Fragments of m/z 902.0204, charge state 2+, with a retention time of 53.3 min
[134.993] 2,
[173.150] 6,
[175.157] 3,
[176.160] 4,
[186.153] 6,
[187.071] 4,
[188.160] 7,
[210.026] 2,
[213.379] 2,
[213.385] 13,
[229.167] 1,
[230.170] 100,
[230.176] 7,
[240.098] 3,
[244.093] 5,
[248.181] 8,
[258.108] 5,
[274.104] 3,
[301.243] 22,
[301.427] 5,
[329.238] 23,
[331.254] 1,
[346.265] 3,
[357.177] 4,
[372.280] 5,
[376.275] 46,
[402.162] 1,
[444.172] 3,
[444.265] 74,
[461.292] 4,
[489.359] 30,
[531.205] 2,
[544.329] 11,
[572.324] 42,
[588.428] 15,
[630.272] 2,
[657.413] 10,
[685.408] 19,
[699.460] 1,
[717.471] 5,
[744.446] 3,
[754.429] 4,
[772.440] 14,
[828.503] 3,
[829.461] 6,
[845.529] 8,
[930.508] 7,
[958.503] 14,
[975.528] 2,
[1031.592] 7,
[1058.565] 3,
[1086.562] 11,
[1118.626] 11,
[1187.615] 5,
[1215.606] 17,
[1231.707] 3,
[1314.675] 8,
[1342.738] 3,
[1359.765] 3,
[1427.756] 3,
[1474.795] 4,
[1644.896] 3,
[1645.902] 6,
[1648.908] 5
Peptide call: [TMT6plex]-VDQLSGEQEVLK[TMT6plex], probability 0.99
Molecular formula: C73[13C]8H137N17[15N]2O26
Assignments:
[134.993] 2 = unknown,
[173.150] 6 = unknown,
[175.157] 3 = unknown,
[176.160] 4 = unknown,
[186.153] 6 = unknown,
[187.071] 4 = int(GE),
[188.160] 7 = unknown,
[210.026] 2 = unknown,
[213.379] 2 = unknown,
[213.385] 13 = unknown,
[229.167] 1 = unknown,
[230.170] 100 = tag ion,
[230.176] 7 = unknown,
[240.098] 3 = int(EQ-H2O),
[244.093] 5 = int(DQ),
[248.181] 8 = unknown,
[258.108] 5 = int(EQ),
[274.104] 3 = int(SGE),
[301.243] 22 = a1+,
[301.427] 5 = unknown,
[329.238] 23 = b1+,
[331.254] 1 = unknown,
[346.265] 3 = unknown,
[357.177] 4 = int(DQL),
[372.280] 5 = unknown,
[376.275] 46 = y1+,
[402.162] 1 = int(SGEQ),
[444.172] 3 = int(GEQE),
[444.265] 74 = b2+,
[461.292] 4 = unknown,
[489.359] 30 = y2+,
[531.205] 2 = unknown,
[544.329] 11 = a3+,
[572.324] 42 = b3+,
[588.428] 15 = y3+,
[630.272] 2 = unknown,
[657.413] 10 = a4+,
[685.408] 19 = b4+,
[699.460] 1 = y4-H2O+,
[717.471] 5 = y4+,
[744.446] 3 = a5+,
[754.429] 4 = b5-H2O+,
[772.440] 14 = b5+,
[828.503] 3 = y5-NH3+,
[829.461] 6 = b6+,
[845.529] 8 = y5+,
[930.508] 7 = a7+,
[958.503] 14 = b7+,
[975.528] 2 = unknown,
[1031.592] 7 = y7+,
[1058.565] 3 = a8+,
[1086.562] 11 = b8+,
[1118.626] 11 = y8+,
[1187.615] 5 = a9+,
[1215.606] 17 = b9+,
[1231.707] 3 = y9+,
[1314.675] 8 = b10+,
[1342.738] 3 = y10-NH3+,
[1359.765] 3 = y10+,
[1427.756] 3 = b11+,
[1474.795] 4 = y11+,
[1644.896] 3 = unknown,
[1645.902] 6 = unknown,
[1648.908] 5 = unknown

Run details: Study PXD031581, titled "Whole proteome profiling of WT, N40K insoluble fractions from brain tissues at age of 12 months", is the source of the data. Material from Mus musculus was analysed. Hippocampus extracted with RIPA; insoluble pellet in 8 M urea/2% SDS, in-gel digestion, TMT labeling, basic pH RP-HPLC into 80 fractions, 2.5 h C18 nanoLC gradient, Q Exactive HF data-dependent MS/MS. Sample conditions: run type: fraction series; material: hippocampus; time: 12 months of age; extract: RIPA-insoluble fraction (8 M urea, 2% SDS); tmt mix: wild type and N40K transgenic; fraction: 35. The peptides come from proteins digested with trypsin. Instrument and fragmentation method: Q Exactive HF, HCD.